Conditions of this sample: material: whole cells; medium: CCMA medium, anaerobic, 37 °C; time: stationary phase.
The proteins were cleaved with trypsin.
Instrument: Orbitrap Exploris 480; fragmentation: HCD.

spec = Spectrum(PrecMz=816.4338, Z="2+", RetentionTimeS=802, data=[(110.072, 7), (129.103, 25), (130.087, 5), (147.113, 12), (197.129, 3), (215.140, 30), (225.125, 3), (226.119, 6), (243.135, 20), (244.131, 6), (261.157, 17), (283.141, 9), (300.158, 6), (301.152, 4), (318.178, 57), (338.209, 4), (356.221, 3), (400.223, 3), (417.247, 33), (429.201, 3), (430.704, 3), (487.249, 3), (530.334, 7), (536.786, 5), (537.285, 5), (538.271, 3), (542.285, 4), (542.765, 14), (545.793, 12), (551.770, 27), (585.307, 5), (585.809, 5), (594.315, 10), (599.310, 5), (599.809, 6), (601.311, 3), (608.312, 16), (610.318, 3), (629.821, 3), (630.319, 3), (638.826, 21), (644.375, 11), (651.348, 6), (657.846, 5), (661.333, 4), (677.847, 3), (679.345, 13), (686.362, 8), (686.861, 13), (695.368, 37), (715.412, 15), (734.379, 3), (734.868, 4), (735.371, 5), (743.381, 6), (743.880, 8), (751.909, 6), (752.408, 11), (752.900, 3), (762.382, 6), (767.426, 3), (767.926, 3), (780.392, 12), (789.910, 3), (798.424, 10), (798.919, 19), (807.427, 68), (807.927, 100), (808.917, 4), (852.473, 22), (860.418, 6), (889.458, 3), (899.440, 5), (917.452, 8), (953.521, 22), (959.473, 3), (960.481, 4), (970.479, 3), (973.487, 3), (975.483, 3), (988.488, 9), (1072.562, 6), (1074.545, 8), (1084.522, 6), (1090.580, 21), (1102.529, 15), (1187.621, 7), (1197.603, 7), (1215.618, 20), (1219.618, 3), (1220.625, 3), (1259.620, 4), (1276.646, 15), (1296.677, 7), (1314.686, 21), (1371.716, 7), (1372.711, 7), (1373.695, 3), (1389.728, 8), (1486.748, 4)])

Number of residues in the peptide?
It has 15 residues.

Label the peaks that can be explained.
110.072 (imm(H)), 129.103 (y1-H2O+), 130.087 (y1-NH3+), 147.113 (y1+), 215.140 (a2+), 225.125 (b2-H2O+), 243.135 (b2+), 244.131 (y2-NH3+), 261.157 (y2+), 300.158 (internal-LGE), 301.152 (y3-NH3+), 318.178 (y3+), 338.209 (b3-H2O+), 356.221 (b3+), 400.223 (y4-NH3+), 417.247 (y4+), 530.334 (y5+), 536.786 (y10-H2O++), 537.285 (y10-NH3++), 542.285 (b5+), 542.765 (b10-H2O++), 545.793 (y10++), 551.770 (b10++), 599.310 (b11-H2O++), 599.809 (b11-H2O++ isotope), 601.311 (y11-H2O++), 608.312 (b11++), 610.318 (y11++), 629.821 (y12-H2O++), 630.319 (y12-NH3++), 638.826 (y12++), 644.375 (y6+), 651.348 (a6+), 657.846 (b12++), 661.333 (b6-H2O+), 677.847 (b13-NH3++), 679.345 (b6+), 686.362 (b13++), 686.861 (y13-NH3++), 695.368 (y13++), 715.412 (y7+), 734.379 (b14-H2O++), 734.868 (b14-NH3++), 735.371 (b14-NH3++ isotope), 743.381 (b14++), 743.880 (b14++ isotope), 751.909 (y14++), 762.382 (b7-H2O+), 780.392 (b7+), 807.427 (parent-H2O++), 807.927 (parent-H2O++ isotope), 852.473 (y8+), 889.458 (a8+), 899.440 (b8-H2O+), 917.452 (b8+), 953.521 (y9+), 970.479 (b9-H2O+), 988.488 (b9+), 1072.562 (y10-H2O+), 1084.522 (b10-H2O+), 1090.580 (y10+), 1102.529 (b10+), 1187.621 (a11+), 1197.603 (b11-H2O+), 1215.618 (b11+), 1219.618 (y11+), 1220.625 (y11+ isotope), 1259.620 (y12-NH3+), 1276.646 (y12+), 1296.677 (b12-H2O+), 1314.686 (b12+), 1371.716 (b13+), 1372.711 (y13-NH3+), 1389.728 (y13+)

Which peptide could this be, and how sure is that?
EILGEHTHANIVGNK (confidence 0.99)

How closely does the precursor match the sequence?
The computed m/z is 816.4286; the error is therefore +6.3 ppm.

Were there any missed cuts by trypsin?
No missed cleavages.

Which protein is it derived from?
Glutamine synthetase, type I (glnA, Q725N2, Nitratidesulfovibrio vulgaris), residues 410 to 424.